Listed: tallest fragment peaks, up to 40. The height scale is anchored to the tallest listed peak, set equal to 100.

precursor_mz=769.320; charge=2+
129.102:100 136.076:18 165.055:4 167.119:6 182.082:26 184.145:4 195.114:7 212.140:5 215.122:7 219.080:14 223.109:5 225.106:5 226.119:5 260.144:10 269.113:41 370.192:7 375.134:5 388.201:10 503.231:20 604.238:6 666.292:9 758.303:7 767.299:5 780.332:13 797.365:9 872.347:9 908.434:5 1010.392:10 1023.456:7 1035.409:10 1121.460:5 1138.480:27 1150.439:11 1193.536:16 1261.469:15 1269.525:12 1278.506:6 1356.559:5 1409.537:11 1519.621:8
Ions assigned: 182.08 y(1), 269.11 y(2), 758.30 y(6), 872.35 y(7), 1035.41 y(8), 1150.44 y(9), 1278.51 y(10), 1409.54 y(11), 260.14 b(2), 388.20 b(3), 503.23 b(4), 666.29 b(5), 780.33 b(6), 908.43 b(7), 1023.46 b(8), 1138.48 b(9), 1269.53 b(10), 1356.56 b(11), 1261.47 y(10)-NH3, 370.19 b(3)-H2O, 1121.46 b(9)-NH3, 219.08 int MS, 375.13 int MQD, 136.08 Imm-Y
Interpretation: KMQDYNKDDMSY - 0.99
Mods: none
Calculated mass: 1536.6225 Da
Protein match: LIM domain only protein 7 (LMO7, Q8WWI1)
Position in protein: 285-296
Order taken from the database: none

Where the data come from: Sample source (organism): Homo sapiens. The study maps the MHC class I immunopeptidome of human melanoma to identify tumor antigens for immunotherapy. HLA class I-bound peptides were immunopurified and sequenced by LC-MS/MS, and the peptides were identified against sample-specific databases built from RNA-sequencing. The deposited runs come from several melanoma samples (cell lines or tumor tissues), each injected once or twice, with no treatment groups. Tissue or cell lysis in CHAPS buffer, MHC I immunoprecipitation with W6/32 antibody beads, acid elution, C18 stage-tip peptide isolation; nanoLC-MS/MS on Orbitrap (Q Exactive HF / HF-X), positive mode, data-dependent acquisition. Recorded for this sample: extract: MHC class I immunoprecipitated peptides. Digestion enzyme: none used.